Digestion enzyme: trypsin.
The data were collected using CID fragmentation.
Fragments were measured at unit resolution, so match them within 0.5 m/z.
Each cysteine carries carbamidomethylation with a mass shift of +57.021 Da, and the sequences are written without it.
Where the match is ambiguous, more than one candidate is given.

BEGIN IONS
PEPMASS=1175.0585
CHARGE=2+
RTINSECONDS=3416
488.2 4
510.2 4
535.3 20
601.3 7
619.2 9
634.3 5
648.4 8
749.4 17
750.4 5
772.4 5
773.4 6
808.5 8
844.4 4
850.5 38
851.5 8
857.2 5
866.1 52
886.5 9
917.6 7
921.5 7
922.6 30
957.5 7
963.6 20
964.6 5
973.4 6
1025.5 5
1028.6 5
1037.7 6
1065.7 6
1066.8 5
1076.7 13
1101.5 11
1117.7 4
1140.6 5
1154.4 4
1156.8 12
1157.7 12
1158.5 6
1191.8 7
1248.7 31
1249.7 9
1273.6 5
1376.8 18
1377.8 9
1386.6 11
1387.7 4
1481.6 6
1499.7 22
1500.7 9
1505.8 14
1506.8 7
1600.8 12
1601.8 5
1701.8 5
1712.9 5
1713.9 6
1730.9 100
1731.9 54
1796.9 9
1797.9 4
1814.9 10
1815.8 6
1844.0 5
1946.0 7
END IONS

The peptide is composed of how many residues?
It contains 20 residues.

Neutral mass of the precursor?
2348.102 Da, the result of (m/z minus 1.00728) times 2.

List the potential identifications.
DCTELPQEQGDLLTTIMTQR (confidence 0.99)

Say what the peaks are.
488.2 = b4-H2O, 535.3 = y4, 601.3 = b5-H2O, 619.2 = b5, 648.4 = y5, 749.4 = y6, 750.4 = y6 M+1, 808.5 = y14-H2O^2, 844.4 = b7, 850.5 = y7, 851.5 = y7 M+1, 866.1 = y15^2, 922.6 = y16^2, 963.6 = y8, 964.6 = y8 M+1, 973.4 = b8, 1028.6 = y18-H2O^2, 1037.7 = y18^2, 1076.7 = y9, 1101.5 = b9, 1117.7 = y19^2, 1140.6 = b10-H2O, 1158.5 = b10, 1191.8 = y10, 1248.7 = y11, 1249.7 = y11 M+1, 1273.6 = b11, 1376.8 = y12, 1377.8 = y12 M+1, 1386.6 = b12, 1387.7 = b12 M+1, 1481.6 = b13-H2O, 1499.7 = b13, 1500.7 = b13 M+1, 1505.8 = y13, 1506.8 = y13 M+1, 1600.8 = b14, 1601.8 = b14 M+1, 1701.8 = b15, 1712.9 = y15-H2O, 1713.9 = y15-NH3, 1730.9 = y15, 1731.9 = y15 M+1, 1796.9 = b16-H2O, 1814.9 = b16, 1815.8 = b16 M+1, 1844.0 = y16, 1946.0 = b17